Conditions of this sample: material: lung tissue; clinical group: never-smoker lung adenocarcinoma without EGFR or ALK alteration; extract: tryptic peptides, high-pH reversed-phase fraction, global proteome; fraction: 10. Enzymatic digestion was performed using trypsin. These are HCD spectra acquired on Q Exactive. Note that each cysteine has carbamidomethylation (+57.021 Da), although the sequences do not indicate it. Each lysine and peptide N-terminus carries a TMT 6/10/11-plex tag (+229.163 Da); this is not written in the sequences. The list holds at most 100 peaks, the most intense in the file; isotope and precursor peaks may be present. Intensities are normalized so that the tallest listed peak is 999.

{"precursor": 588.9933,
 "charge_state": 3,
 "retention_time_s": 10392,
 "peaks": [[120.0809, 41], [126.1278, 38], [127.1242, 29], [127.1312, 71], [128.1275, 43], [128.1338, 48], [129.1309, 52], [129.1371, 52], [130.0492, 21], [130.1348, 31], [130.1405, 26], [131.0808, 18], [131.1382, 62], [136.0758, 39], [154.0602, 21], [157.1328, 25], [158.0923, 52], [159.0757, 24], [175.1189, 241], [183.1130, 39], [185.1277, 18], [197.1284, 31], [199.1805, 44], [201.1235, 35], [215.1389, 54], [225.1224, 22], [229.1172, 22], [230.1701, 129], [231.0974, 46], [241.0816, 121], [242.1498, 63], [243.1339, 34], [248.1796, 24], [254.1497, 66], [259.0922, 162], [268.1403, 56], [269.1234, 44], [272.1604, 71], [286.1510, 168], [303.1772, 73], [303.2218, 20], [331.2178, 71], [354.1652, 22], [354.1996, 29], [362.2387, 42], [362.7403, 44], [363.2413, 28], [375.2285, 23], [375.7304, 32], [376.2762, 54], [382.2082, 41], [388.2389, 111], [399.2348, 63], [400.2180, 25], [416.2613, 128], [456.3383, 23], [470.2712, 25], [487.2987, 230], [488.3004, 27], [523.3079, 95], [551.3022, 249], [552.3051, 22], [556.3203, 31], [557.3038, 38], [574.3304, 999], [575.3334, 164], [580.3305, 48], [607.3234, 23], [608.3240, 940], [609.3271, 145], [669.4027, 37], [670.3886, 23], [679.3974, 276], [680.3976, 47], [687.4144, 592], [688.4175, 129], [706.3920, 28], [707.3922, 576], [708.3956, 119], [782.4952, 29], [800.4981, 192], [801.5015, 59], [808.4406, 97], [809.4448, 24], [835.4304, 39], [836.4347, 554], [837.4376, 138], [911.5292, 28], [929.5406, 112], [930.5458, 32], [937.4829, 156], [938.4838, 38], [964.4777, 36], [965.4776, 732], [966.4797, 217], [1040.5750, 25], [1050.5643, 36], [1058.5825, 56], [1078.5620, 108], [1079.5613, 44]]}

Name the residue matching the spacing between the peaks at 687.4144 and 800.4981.
That is a gap of 113.0837, so it matches leucine or isoleucine (L/I) (residue mass 113.0841).

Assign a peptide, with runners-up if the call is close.
TGYGVEELISALQR - almost certain

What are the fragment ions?
175.1189 is y1 | 303.1772 is y2 | 416.2613 is y3 | 487.2987 is y4 | 574.3304 is y5 | 687.4144 is y6 | 800.4981 is y7 | 929.5406 is y8 | 1058.5825 is y9 | 331.2178 is b1 | 388.2389 is b2 | 551.3022 is b3 | 608.3240 is b4 | 707.3922 is b5 | 836.4347 is b6 | 965.4776 is b7 | 1078.5620 is b8 | 158.0923 is y1-17 | 286.1510 is y2-17 | 399.2348 is y3-17 | 470.2712 is y4-17 | 556.3203 is y5-18 | 557.3038 is y5-17 | 669.4027 is y6-18 | 670.3886 is y6-17 | 782.4952 is y7-18 | 911.5292 is y8-18 | 1040.5750 is y9-18 | 303.2218 is a1 | 523.3079 is a3 | 580.3305 is a4 | 679.3974 is a5 | 808.4406 is a6 | 937.4829 is a7 | 1050.5643 is a8 | 131.0808 is internal SA-28 | 157.1328 is internal AL-28 | 159.0757 is internal SA | 183.1130 is internal IS-18 | 185.1277 is internal AL | 201.1235 is internal IS | 215.1389 is internal EL-28 | 225.1224 is internal EL-18 | 229.1172 is internal VE | 231.0974 is internal EE-28 | 241.0816 is internal EE-18 | 242.1498 is internal LQ | 243.1339 is internal EL | 254.1497 is internal ISA-18 | 259.0922 is internal EE | 272.1604 is internal ISA | 400.2180 is internal SALQ | 136.0758 is imm(Y) | 230.1701 is tag ion | 126.1278 is reporter ion | 127.1242 is reporter ion | 127.1312 is reporter ion | 128.1275 is reporter ion | 128.1338 is reporter ion | 129.1309 is reporter ion | 129.1371 is reporter ion | 130.1348 is reporter ion | 130.1405 is reporter ion | 131.1382 is reporter ion | 488.3004 is y4 13C | 552.3051 is b3 13C | 575.3334 is y5 13C | 609.3271 is b4 13C | 680.3976 is a5 13C | 688.4175 is y6 13C | 708.3956 is b5 13C | 801.5015 is y7 13C | 809.4448 is a6 13C | 837.4376 is b6 13C | 930.5458 is y8 13C | 938.4838 is a7 13C | 966.4797 is b7 13C | 1079.5613 is b8 13C